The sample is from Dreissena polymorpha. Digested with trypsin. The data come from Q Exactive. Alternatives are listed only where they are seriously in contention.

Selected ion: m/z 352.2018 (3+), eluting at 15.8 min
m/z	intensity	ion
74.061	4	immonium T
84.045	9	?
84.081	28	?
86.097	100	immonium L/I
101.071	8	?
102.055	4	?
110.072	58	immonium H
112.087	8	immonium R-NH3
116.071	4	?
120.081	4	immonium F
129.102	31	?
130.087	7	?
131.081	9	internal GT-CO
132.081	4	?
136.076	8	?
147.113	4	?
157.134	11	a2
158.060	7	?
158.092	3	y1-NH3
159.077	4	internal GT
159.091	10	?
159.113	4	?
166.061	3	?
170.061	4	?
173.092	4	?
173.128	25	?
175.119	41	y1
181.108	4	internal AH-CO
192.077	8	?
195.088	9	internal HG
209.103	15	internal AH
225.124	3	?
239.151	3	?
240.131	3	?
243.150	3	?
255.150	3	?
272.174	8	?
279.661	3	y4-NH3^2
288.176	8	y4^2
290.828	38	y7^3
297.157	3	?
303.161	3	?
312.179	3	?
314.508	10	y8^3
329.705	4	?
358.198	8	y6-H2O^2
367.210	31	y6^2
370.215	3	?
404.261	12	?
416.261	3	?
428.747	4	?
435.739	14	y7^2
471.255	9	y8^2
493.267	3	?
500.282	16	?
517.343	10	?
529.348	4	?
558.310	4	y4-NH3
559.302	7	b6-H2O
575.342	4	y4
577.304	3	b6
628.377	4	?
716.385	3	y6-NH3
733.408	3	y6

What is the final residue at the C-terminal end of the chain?
Arginine, i.e. R.

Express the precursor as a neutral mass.
A neutral mass of 1053.584 Da follows from (m/z − 1.00728) × 3.

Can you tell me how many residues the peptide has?
It has 9 residues.

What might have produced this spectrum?
1) IAHGTPFRR, 99%